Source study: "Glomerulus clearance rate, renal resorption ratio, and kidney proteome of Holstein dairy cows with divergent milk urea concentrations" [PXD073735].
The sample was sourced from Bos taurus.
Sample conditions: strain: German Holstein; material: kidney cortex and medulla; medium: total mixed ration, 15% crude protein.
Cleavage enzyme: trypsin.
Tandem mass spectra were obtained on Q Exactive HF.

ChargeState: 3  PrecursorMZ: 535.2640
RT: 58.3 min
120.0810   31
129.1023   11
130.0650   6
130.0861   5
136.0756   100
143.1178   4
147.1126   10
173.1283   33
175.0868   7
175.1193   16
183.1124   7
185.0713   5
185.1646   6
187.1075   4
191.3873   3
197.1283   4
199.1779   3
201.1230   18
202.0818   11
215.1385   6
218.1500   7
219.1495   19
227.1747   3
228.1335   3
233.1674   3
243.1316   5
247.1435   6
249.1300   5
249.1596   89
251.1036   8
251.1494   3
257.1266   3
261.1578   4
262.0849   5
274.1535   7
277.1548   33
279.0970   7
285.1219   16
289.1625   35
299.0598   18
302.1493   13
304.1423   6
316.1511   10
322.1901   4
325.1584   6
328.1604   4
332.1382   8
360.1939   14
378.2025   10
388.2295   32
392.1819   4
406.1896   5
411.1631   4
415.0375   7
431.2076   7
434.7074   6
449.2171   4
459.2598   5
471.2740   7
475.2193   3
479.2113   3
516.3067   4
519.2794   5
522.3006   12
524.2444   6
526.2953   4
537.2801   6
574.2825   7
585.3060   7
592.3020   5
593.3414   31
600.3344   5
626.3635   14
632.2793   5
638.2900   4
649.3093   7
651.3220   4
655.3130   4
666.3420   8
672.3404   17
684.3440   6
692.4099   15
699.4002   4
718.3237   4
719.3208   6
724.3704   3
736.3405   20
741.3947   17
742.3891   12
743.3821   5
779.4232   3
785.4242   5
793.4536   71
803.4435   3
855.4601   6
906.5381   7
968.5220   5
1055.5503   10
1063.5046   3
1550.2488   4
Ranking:
#1 LYTVDYLSNM[+15.9949]VGGR (confidence 99%)
PTMs: oxidation on M10
Chemical formula: C70H110N18O23S
Theoretical neutral mass: 1602.7712 Da
Precursor error: -0.6 ppm
Explained intensity: 40%
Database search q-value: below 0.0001
Source protein: Bleomycin hydrolase (BLMH, A0AAA9S1Z8)
Residues: 296-309
Taxon: Bos taurus
Peaks accounted for:
175.1193: y1 +R
289.1625: y3 +GG
388.2295: y4 +V
649.3093: y6 +NM[+15.9949]
325.1584: y6^2+
736.3405: y7 +S
277.1548: b2 +LY
378.2025: b3 +T
592.3020: b5 +VD
632.2793: y6-NH3
672.3404: y7-CH4SO
718.3237: y7-H2O
719.3208: y7-NH3
785.4242: y8-CH4SO
655.3130: y12-H2O^2+
360.1939: b3-H2O
459.2598: b4-H2O
574.2825: b5-H2O
249.1596: a2
316.1511: int(TVD)
392.1819: int(DYL)
479.2113: int(YTVD)
136.0756: Y immonium
Likely interfering peptide: KVAETAVQLFISGDK, charge 3, m/z 535.97; its peaks: y1 147.1126, y5 519.2794, b6 600.3344, y6 666.3420, b7 699.4002